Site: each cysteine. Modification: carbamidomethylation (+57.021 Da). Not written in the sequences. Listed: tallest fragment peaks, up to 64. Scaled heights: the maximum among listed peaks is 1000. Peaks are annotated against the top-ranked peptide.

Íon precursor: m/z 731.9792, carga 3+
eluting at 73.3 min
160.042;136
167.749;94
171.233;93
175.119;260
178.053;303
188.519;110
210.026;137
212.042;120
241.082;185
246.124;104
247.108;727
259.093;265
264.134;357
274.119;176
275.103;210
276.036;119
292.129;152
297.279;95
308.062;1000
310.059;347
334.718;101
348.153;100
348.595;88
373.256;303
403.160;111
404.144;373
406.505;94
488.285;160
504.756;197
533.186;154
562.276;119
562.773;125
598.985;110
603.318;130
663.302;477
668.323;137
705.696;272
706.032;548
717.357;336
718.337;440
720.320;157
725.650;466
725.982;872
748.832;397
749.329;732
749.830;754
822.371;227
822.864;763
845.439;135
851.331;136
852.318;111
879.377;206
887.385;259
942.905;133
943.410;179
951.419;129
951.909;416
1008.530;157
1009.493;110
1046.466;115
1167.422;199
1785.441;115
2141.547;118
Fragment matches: 175.119 (y1 +R), 373.256 (y3 +VV), 488.285 (y4 +D), 603.318 (y5 +D), 717.357 (y6 +N), 845.439 (y7 +K), 1008.530 (y8 +Y), 504.756 (y8^2), 562.276 (y9^2 +D), 663.302 (y11^2 +SN[+0.9840]), 749.329 (y13^2 +GD), 822.864 (y14^2 +F), 887.385 (y15^2 +E), 951.909 (y16^2 +E), 292.129 (b2 +QY), 942.905 (y16-H2O^2), 274.119 (b2-H2O), 275.103 (b2-NH3), 403.160 (b3-H2O), 404.144 (b3-NH3), 533.186 (b4-NH3), 851.331 (b7-H2O), 852.318 (b7-NH3), 264.134 (a2), 725.982 (p-H2O^3), 241.082 (internal EE-H2O), 259.093 (internal EE), 562.773 (y9^2 M+1), 749.830 (y13^2 M+1), 943.410 (y16-H2O^2 M+1)
Sequences that fit: {"QYEEFGDSN[+0.9840]DYKNDDVVR": 0.90, "QYEEFGDSNDYKN[+0.9840]DDVVR": 0.05}
The peaks do not settle the modification site.
Mods: deamidation on N9
Calculated mass: 2192.9134 Da
Protein's organism: Saccharomyces cerevisiae
Observed mass: 2192.916 Da
Residues the ladder does not order: Q1-Y2, G6-D7, S8-N9

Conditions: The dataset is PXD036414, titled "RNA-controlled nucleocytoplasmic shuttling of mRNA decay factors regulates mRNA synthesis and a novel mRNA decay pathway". Organism of origin: Saccharomyces cerevisiae. Recorded for this sample: treatment: anti-FLAG pull-down (bait Xrn1-FLAG); extract: SDS-PAGE in-gel tryptic digest. The proteins were cleaved with trypsin. Instrument: Q Exactive, HCD.